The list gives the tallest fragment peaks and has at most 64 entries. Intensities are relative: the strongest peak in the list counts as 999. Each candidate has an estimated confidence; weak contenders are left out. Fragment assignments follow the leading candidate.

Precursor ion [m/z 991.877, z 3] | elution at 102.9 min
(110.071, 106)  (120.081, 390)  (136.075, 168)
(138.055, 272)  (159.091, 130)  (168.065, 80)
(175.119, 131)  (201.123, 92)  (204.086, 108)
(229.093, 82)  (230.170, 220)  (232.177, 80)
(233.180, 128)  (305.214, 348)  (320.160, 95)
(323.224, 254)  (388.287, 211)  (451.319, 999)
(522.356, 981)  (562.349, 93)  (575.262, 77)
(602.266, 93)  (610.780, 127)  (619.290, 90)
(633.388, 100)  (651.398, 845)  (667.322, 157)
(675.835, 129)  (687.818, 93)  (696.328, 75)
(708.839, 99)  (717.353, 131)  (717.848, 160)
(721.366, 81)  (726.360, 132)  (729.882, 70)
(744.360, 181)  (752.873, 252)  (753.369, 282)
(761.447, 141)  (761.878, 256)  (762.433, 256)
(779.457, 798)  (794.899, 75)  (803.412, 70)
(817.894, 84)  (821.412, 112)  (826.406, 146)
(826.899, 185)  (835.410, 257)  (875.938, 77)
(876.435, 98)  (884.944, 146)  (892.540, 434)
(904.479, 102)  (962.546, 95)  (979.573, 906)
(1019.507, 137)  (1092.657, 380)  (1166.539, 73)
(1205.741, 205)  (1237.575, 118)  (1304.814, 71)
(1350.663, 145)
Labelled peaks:
y1+ +K[TMTpro]: 451.319
y2+ +A: 522.356
y3+ +E: 651.398
y4+ +Q: 779.457
y5+ +L: 892.540
y6+ +S: 979.573
y7+ +I: 1092.657
y8+ +L: 1205.741
y9+ +V: 1304.814
b2+ +NN: 229.093
b5+ +NEK[TMTpro]: 904.479
b6+ +D: 1019.507
b7+ +M[Oxidation]: 1166.539
b8+ +A: 1237.575
b8++: 619.290
b9+ +L: 1350.663
b9++: 675.835
b10++ +T: 726.360
b11++ +A: 761.878
b12++ +F: 835.410
b13++ +V: 884.944
y3-H2O+: 633.388
y4-H2O+: 761.447
y4-NH3+: 762.433
y6-NH3+: 962.546
b7-NH3++: 575.262
b8-NH3++: 610.780
b9-NH3++: 667.322
b10-H2O++: 717.353
b10-NH3++: 717.848
b11-H2O++: 752.873
b11-NH3++: 753.369
b12-H2O++: 826.406
b12-NH3++: 826.899
b13-H2O++: 875.938
b13-NH3++: 876.435
internal-IS: 201.123
internal-TAF: 320.160
internal-EK[TMTpro]: 562.349
immonium F: 120.081
cleaved tag: 305.214
Peptide candidates:
#1 NNNEK[TMTpro]DM[Oxidation]ALTAFVLISLQEAK[TMTpro] (0.99)
Modified residues: a TMTpro tag on K5, oxidation on M7 and a TMTpro tag on K21
Calculated monoisotopic mass: 2972.6138 Da
Intensity explained: 78%
Bond coverage: 17 of 20
Protein match: Complement C3 (C3, P01024)
Residues: 1135-1155
Species: Homo sapiens
Precursor neutral mass: 2972.609 Da
Residues whose order the peaks leave open: N3-K5

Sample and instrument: Origin (species): Homo sapiens. Cleavage enzyme: trypsin. The instrument in this experiment was Orbitrap Exploris 480; ions were fragmented by HCD.